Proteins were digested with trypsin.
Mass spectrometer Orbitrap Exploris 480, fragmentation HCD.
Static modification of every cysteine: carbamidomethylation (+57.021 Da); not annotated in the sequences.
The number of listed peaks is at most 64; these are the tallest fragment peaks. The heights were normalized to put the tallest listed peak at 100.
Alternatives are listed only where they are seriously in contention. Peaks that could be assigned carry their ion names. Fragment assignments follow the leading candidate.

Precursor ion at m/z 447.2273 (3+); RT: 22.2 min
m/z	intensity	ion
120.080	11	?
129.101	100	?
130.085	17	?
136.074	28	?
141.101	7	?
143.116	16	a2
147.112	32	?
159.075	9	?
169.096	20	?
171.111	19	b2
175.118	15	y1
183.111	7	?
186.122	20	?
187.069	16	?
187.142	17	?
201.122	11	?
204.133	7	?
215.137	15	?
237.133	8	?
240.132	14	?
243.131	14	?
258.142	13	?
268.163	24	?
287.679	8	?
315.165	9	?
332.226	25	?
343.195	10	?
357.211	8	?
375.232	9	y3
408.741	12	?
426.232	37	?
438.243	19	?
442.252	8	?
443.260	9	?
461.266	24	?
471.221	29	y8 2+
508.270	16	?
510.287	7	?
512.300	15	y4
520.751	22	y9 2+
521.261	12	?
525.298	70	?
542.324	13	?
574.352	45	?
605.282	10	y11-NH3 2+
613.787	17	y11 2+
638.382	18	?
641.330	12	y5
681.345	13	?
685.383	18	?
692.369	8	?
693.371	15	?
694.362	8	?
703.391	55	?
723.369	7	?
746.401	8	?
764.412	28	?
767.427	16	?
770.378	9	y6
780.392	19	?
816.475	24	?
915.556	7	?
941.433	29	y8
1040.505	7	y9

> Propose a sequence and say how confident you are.
* IGEVGNEEHSLR (confidence 99%)

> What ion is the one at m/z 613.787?
m/z 613.787 is labelled y11 2+, which refers to the last 11 residues (GEVGNEEHSLR), charge 2+.